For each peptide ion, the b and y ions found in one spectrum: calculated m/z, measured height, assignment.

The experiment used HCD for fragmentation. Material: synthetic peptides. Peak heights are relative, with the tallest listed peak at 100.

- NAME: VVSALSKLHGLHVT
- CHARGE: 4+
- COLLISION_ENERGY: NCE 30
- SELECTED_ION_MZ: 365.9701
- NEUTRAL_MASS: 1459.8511
m/e	Rel. Int.	Annotation
110.071	100	imm(H)
120.066	49	y1
199.144	45	b2
219.134	39	y2
286.176	9	b3
331.194	2	y9(3+)
332.182	6	y6(2+)
356.193	49	y3
368.889	5	y10(3+)
369.229	7	b11(3+)
388.724	7	y7(2+)
392.568	12	y11(3+)
421.579	9	y12(3+)
452.772	26	y8(2+)
469.277	10	y4
496.288	98	y9(2+)
496.798	59	b10(2+)
526.298	48	y5
552.830	87	y10(2+)
553.340	46	b11(2+)
588.348	55	y11(2+)
631.864	92	y12(2+)
663.357	65	y6
776.441	41	y7
904.536	12	y8
991.568	28	y9
992.589	16	b10
1104.652	4	y10
1105.673	3	b11

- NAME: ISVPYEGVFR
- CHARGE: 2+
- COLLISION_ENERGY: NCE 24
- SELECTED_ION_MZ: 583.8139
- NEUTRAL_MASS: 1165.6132
m/e	Rel. Int.	Annotation
175.119	1	y1
201.123	11	b2
300.192	3	b3
322.187	1	y2
385.695	1	y6(2+)
397.245	1	b4
434.222	70	y7(2+)
478.277	3	y4
483.756	28	y8(2+)
607.320	4	y5
770.383	4	y6
867.436	100	y7
966.504	7	y8
1053.536	8	y9

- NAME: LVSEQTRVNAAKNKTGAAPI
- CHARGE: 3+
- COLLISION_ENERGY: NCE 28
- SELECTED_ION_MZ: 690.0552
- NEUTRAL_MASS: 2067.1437
m/e	Rel. Int.	Annotation
213.160	21	b2
229.155	73	y2
300.192	7	y3
429.234	1	b4
450.269	2	y9(2+)
485.788	1	y10(2+)
514.280	2	b9(2+)
529.298	1	y6
549.799	2	b10(2+)
657.393	1	y7
658.341	1	b6
705.912	2	y14(2+)
706.386	3	b13(2+)
756.436	4	y15(2+)
770.434	3	b14(2+)
771.436	6	y8
814.442	25	b7
820.466	6	y16(2+)
820.958	5	b15(2+)
849.468	1	b16(2+)
884.987	14	y17(2+)
899.531	4	y9
913.510	2	b8
920.505	100	b18(2+)
928.503	96	y18(2+)
970.568	2	y10
978.037	12	y19(2+)
1027.553	1	b9
1098.590	2	b10
1169.627	4	b11
1297.722	1	b12

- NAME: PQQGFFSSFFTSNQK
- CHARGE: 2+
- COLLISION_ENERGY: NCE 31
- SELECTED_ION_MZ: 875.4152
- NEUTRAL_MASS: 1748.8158
m/e	Rel. Int.	Annotation
147.113	19	y1
226.119	100	b2
275.171	11	y2
354.177	47	b3
389.214	17	y3
411.199	7	b4
476.246	21	y4
558.267	16	b5
577.294	31	y5
705.336	9	b6
724.362	24	y6
871.431	15	y7
958.463	19	y8
1045.495	33	y9
1192.563	27	y10
1339.632	14	y11
1396.653	29	y12
1524.712	23	y13

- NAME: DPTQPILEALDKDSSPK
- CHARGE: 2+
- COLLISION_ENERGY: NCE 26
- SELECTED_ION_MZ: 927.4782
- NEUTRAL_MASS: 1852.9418
m/e	Rel. Int.	Annotation
147.113	4	y1
213.087	4	b2
244.166	10	y2
314.135	8	b3
331.198	2	y3
418.230	5	y4
442.193	27	b4
539.246	3	b5
652.330	4	b6
661.352	9	y6
661.354	9	b12(2+)
706.885	36	y13(2+)
765.414	3	b7
770.914	9	y14(2+)
776.378	4	y7
821.438	13	y15(2+)
869.965	82	y16(2+)
889.463	6	y8
894.457	6	b8
960.500	8	y9
1089.542	12	y10
1193.605	2	b11
1202.626	11	y11
1315.710	4	y12
1321.700	2	b12
1412.763	100	y13
1436.727	4	b13
1540.822	2	y14
1610.791	3	b15
1641.869	3	y15

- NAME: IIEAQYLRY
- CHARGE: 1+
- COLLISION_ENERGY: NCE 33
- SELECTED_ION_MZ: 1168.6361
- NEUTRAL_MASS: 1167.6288
m/e	Rel. Int.	Annotation
227.175	19	b2
338.182	9	y2
356.218	29	b3
427.255	20	b4
451.266	10	y3
555.314	28	b5
614.330	9	y4
718.377	37	b6
742.388	6	y5
813.425	100	y6
831.461	8	b7
942.468	5	y7
987.562	37	b8
1055.552	5	y8

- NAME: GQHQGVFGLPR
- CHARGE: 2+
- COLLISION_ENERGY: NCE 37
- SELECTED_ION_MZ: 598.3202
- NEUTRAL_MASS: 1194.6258
m/e	Rel. Int.	Annotation
175.119	27	y1
186.087	13	b2
272.172	29	y2
295.176	2	y5(2+)
323.146	36	b3
385.256	5	y3
437.251	2	y8(2+)
442.277	19	y4
451.205	7	b4
505.780	30	y9(2+)
508.226	5	b5
589.346	31	y5
688.414	12	y6
745.436	100	y7
873.494	67	y8
1010.553	18	y9

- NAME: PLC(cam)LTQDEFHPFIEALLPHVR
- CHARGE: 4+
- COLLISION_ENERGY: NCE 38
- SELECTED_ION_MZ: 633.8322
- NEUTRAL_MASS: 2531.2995
m/e	Rel. Int.	Annotation
175.119	13	y1
206.127	8	y3(2+)
211.144	15	b2
254.653	29	y4(2+)
274.187	6	y2
371.175	19	b3
411.246	12	y3
484.259	4	b4
508.299	100	y4
585.307	3	b5
621.285	5	b10(2+)
621.383	15	y5
734.467	8	y6
743.345	8	b12(2+)
799.887	8	b13(2+)
805.504	6	y7
828.392	2	b7
864.409	11	b14(2+)
899.927	7	b15(2+)
934.547	7	y8
1025.031	3	y17(2+)
1047.631	3	y9
1194.699	3	y10
1241.562	5	b10
1291.752	13	y11

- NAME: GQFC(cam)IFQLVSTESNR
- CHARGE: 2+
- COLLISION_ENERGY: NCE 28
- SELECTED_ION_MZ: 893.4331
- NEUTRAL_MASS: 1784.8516
m/e	Rel. Int.	Annotation
175.119	4	y1
186.087	30	b2
289.162	4	y2
333.156	18	b3
376.194	15	y3
493.186	15	b4
505.237	14	y4
590.801	1	y10(2+)
606.270	36	b5
606.284	36	y5
693.316	100	y6
727.359	2	y12(2+)
753.339	8	b6
792.385	71	y7
800.893	5	y13(2+)
881.397	7	b7
905.469	52	y8
994.482	11	b8
1033.527	46	y9
1093.550	9	b9
1180.582	88	b10
1180.596	88	y10
1281.630	1	b11
1293.680	24	y11
1453.710	16	y12
1600.779	6	y13

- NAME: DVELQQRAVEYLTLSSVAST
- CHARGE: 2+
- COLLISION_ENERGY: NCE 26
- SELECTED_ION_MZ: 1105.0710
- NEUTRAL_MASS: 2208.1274
m/e	Rel. Int.	Annotation
207.098	8	y2
377.203	6	y4
464.235	10	y5
551.267	24	y6
584.801	15	b10(2+)
666.333	54	b11(2+)
722.875	55	b12(2+)
765.399	19	y8
773.399	100	b13(2+)
829.941	29	b14(2+)
869.448	9	b7
873.457	37	b15(2+)
940.485	12	b8
1002.026	17	b18(2+)
1039.553	48	b9
1168.596	42	b10
1331.659	21	b11
1444.743	33	b12
1545.791	7	b13